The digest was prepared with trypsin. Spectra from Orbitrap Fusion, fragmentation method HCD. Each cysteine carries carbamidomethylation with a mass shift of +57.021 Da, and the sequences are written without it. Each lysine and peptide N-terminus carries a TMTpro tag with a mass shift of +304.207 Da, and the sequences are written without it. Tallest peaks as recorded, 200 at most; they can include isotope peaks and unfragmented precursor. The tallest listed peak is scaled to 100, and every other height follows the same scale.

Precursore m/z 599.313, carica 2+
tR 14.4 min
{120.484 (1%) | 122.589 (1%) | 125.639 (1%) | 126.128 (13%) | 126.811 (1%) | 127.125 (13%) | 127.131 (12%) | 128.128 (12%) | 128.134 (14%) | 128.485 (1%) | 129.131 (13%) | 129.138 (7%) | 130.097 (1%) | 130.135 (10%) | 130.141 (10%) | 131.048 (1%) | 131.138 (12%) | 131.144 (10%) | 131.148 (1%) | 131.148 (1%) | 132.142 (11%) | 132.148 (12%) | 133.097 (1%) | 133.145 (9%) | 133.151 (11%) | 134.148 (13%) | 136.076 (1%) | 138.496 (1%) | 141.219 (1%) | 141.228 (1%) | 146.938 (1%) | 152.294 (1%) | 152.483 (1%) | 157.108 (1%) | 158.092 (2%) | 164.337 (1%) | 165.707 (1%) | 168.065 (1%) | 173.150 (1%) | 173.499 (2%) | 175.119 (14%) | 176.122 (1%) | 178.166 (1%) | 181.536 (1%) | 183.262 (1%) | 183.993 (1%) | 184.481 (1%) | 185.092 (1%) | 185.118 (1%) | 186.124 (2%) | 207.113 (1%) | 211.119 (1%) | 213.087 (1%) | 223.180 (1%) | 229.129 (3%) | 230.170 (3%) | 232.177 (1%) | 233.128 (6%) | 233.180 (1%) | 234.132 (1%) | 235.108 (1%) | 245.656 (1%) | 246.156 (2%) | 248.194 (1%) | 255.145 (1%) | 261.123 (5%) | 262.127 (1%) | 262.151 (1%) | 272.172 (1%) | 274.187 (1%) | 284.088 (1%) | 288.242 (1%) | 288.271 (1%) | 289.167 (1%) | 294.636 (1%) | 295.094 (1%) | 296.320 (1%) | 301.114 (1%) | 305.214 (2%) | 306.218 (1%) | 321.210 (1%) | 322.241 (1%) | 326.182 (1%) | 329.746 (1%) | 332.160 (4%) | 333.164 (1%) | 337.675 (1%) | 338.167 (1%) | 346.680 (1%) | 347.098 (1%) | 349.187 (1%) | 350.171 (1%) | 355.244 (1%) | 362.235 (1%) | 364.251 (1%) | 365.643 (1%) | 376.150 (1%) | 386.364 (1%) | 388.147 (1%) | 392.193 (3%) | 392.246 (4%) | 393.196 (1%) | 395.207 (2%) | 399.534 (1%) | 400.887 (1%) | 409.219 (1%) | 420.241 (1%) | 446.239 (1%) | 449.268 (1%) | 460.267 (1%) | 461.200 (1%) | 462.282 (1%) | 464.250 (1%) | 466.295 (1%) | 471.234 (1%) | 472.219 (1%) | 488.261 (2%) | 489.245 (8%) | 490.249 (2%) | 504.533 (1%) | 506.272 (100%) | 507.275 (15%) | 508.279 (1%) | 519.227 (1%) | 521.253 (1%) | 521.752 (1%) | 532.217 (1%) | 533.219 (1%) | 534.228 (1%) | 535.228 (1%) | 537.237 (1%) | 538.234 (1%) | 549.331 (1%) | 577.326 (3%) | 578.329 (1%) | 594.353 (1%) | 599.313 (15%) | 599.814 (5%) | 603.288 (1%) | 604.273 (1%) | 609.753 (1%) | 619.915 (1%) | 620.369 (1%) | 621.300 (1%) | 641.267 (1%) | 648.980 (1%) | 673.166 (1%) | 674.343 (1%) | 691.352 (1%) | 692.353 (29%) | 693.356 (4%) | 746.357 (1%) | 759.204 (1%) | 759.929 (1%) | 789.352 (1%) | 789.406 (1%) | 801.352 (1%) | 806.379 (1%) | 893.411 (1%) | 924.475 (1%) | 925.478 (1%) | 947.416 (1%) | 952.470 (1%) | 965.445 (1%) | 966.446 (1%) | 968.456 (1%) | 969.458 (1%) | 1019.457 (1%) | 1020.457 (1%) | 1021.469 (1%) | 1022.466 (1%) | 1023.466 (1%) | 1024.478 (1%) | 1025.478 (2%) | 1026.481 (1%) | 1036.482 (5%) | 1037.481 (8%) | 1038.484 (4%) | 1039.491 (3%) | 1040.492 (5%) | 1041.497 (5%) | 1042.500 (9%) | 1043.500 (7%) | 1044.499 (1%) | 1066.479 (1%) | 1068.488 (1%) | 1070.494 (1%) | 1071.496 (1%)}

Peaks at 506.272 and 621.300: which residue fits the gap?
The step is 115.028; aspartate (D) has residue mass 115.027 and matches it.

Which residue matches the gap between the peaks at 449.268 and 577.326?
The separation is 128.058, consistent with glutamine (Q) at residue mass 128.059.

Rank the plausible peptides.
SGQDPYAR
Assignment confidence: 0.99

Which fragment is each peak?
y1 175.119
y2 246.156
y3 409.219
y4 506.272
y5 621.300
y7 806.379
b1 392.246
b2 449.268
b3 577.326
b4 692.353
b5 789.406
b6 952.470
y1-H2O 157.108
y1-NH3 158.092
y2-NH3 229.129
y3-NH3 392.193
y4-H2O 488.261
y4-NH3 489.245
y5-H2O 603.288
y5-NH3 604.273
y7-NH3 789.352
b4-H2O 674.343
a1 364.251
a3 549.331
a6 924.475
p^2+ 599.313
internal DP-CO 185.092
internal YA-CO 207.113
internal DP 213.087
internal PY-CO 233.128
internal YA 235.108
internal PY 261.123
internal GQD 301.114
internal PYA 332.160
internal DPY 376.150
imm Y 136.076
whole tag 305.214
reporter 126.128
reporter 127.125
reporter 127.131
reporter 128.128
reporter 128.134
reporter 129.131
reporter 129.138
reporter 130.135
reporter 130.141
reporter 131.138
reporter 131.144
reporter 131.148
reporter 131.148
reporter 132.142
reporter 132.148
reporter 133.145
reporter 133.151
reporter 134.148
y1 13C 176.122
internal PY-CO 13C 234.132
internal PY 13C 262.127
whole tag 13C 306.218
internal PYA 13C 333.164
y3-NH3 13C 393.196
y4-NH3 13C 490.249
y4 13C 507.275
y4 13C2 508.279
b3 13C 578.329
p^2+ 13C 599.814
b4 13C 693.356
a6 13C 925.478

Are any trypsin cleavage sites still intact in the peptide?
None present.